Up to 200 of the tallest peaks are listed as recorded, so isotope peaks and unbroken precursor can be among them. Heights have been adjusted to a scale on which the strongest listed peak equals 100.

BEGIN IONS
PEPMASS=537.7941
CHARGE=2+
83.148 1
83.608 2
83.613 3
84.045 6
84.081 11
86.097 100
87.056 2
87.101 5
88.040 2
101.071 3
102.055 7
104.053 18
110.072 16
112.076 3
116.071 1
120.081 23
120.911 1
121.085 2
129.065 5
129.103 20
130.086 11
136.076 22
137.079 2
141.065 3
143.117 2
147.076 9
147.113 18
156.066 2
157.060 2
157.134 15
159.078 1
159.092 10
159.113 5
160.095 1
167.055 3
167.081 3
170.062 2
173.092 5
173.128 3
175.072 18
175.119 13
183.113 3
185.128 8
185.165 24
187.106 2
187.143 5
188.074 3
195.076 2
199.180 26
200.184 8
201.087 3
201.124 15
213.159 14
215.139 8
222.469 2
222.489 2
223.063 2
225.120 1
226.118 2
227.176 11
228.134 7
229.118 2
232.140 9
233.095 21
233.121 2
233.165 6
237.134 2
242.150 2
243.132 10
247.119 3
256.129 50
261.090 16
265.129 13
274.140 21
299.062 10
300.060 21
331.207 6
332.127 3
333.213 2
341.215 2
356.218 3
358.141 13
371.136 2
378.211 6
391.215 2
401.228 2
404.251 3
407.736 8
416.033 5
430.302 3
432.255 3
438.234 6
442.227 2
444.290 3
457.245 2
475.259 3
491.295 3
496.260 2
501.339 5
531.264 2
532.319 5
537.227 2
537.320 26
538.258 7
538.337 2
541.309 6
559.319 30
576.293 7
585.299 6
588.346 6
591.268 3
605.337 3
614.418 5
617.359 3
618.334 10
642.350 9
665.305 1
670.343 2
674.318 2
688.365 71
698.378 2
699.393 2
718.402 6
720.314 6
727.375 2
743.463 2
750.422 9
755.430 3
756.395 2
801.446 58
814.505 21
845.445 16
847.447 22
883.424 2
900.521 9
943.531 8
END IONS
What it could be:
1) MEAEIAGLLK: very strong
PTMs: none; Elemental formula: C47H83N11O15S; Calculated monoisotopic mass: 1073.5791 Da; Error: -5.1 ppm; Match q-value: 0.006; Precursor neutral mass: 1073.574 Da; Order not fixed by the main ion series: M1-E2, G7-L9
Ions assigned: 84.05 [immonium E-H2O] | 84.08 [immonium K-NH3] | 86.10 [immonium L/I] | 87.10 [immonium L/I+i] | 102.06 [immonium E] | 104.05 [immonium M] | 129.10 [y1-H2O] | 130.09 [y1-NH3] | 147.11 [y1] | 233.10 [a2] | 242.15 [int(IAG)] | 261.09 [b2] | 332.13 [b3] | 430.30 [y4] | 501.34 [y5] | 614.42 [y6] | 743.46 [y7] | 814.51 [y8]

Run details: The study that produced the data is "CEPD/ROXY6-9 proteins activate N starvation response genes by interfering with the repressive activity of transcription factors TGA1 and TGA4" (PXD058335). Sample origin: Arabidopsis thaliana. Recorded for this sample: strain: Col-0; material: root; treatment: biotin 150 µM, 1 h; extract: streptavidin pull-down of biotinylated proteins. The proteins had been digested by trypsin. Source instrument: Q Exactive HF. Multiply charged fragments may be listed at their singly charged m/z, since the data were charge-deconvoluted.